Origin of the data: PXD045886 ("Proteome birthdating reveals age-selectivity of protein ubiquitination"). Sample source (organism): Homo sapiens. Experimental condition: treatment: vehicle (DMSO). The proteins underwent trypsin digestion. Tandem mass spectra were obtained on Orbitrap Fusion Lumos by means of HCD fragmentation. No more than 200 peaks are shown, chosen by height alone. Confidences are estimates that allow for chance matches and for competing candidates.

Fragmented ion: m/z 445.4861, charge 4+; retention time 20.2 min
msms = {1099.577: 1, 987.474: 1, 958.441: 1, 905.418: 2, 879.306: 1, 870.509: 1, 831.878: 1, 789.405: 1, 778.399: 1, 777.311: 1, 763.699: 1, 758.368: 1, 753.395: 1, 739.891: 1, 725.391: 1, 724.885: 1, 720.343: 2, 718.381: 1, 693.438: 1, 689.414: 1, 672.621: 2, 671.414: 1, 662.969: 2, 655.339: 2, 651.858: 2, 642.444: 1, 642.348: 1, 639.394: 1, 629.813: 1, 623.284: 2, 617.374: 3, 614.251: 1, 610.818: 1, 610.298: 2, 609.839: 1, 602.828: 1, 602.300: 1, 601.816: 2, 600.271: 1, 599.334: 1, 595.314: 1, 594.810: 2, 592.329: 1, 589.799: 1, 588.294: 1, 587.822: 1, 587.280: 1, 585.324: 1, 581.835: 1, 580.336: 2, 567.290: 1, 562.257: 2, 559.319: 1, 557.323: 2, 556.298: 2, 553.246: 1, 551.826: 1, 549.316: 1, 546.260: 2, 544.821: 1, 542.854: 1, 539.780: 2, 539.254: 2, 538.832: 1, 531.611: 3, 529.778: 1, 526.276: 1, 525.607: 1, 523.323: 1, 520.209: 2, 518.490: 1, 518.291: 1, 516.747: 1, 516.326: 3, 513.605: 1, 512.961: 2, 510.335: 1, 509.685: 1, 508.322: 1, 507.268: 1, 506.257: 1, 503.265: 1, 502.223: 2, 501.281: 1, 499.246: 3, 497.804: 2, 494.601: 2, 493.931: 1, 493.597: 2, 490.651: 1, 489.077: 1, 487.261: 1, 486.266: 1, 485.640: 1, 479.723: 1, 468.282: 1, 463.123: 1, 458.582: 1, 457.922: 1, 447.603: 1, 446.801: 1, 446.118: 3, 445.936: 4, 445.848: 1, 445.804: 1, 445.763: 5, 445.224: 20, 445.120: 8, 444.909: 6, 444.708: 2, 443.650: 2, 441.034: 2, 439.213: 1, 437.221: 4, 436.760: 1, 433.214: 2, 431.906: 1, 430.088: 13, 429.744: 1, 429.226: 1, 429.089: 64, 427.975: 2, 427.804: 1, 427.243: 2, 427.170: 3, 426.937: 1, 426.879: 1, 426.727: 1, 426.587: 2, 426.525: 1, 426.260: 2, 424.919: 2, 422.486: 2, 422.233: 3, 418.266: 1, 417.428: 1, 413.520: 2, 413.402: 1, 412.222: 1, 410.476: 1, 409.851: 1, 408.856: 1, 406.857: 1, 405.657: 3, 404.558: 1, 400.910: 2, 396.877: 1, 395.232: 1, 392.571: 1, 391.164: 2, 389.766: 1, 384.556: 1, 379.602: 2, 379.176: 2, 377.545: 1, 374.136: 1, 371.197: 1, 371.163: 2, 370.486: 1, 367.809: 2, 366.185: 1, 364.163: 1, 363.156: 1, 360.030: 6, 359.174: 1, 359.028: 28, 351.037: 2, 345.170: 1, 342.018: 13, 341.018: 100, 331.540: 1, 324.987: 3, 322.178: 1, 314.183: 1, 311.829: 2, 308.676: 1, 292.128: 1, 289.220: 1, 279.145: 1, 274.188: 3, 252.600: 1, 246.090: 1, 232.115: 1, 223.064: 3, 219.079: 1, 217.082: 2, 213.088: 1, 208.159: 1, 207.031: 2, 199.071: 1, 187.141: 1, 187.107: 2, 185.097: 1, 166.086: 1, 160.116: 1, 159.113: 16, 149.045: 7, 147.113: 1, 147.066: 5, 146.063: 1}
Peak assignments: 274.188 (y2 +VR) | 516.326 (y3 +K[GG]) | 617.374 (y4 +T) | 395.232 (y6^2+ +TA) | 526.276 (y8^2+ +FD) | 594.810 (y9^2+ +H) | 396.877 (y9^3+) | 724.885 (y11^2+ +FL) | 753.395 (y12^2+ +G) | 531.611 (y13^3+ +S) | 187.107 (b2 +SV) | 546.260 (b10^2+) | 642.348 (y10-H2O^2+) | 159.113 (a2) | 160.116 (a2 isotope) | 595.314 (y9^2+ isotope) | 725.391 (y11^2+ isotope)
ID: SVSGFLHFDTATK[GG]VR (probable)
Modified residues: a diglycine remnant of ubiquitin on K13
Elemental formula: C79H123N23O24
Theoretical neutral mass: 1777.9111 Da
Precursor mass error: +2.3 ppm
Intensity explained: 8%
Cleavages seen: 10 of 14
Protein match: Nuclear pore complex protein Nup205 (NUP205, Q92621)
Protein's organism: Homo sapiens
Precursor neutral mass: 1777.915 Da
Residues the ladder does not order: S1-V2, F5-L6, F8-D9, V14-R15